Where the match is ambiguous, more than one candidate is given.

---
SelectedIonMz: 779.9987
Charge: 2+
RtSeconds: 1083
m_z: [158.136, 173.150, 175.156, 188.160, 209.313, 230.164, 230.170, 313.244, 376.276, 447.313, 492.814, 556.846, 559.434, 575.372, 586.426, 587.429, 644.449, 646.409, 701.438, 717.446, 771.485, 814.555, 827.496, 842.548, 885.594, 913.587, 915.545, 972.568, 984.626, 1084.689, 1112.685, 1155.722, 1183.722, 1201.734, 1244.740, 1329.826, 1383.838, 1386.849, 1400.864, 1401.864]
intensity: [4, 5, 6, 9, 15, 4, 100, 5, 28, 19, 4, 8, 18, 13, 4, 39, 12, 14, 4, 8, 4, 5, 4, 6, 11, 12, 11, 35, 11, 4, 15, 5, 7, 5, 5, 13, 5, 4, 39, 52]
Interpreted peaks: y1 +K(+229.16) 376.276 | y2 +A 447.313 | y3 +Q 575.372 | y4 +A 646.409 | y5 +A 717.446 | y7 +PT 915.545 | y8 +G 972.568 | b1 +(+229.16)-K(+229.16) 587.429 | b2 +G 644.449 | b4 +PT 842.548 | b5 +A 913.587 | b6 +A 984.626 | b6++ 492.814 | b7 +Q 1112.685 | b7++ 556.846 | b8 +A 1183.722 | a1 559.434 | a4 814.555 | a5 885.594 | a7 1084.689 | a8 1155.722 | precursor-NH3++ 771.485 | whole tag 230.170
Putative peptide: (+229.16)-K(+229.16)GPTAAQAK(+229.16) (99%)
Chemical formula: C61[13C]12H126N15[15N]3O18 | Intensity explained: 68% | Source protein: Endothelial differentiation-related factor 1 (EDF1, O60869) | Residues: 15-23 | Neutral mass: 1557.983 Da | Order not shown by the fragments: P3-T4

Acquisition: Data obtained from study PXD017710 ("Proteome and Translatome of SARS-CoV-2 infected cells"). Organism of origin: Homo sapiens. Experimental condition: run type: fraction series; material: cells; fraction: 7. Cleavage enzyme: trypsin. Acquisition details: instrument Q Exactive HF, fragmentation HCD.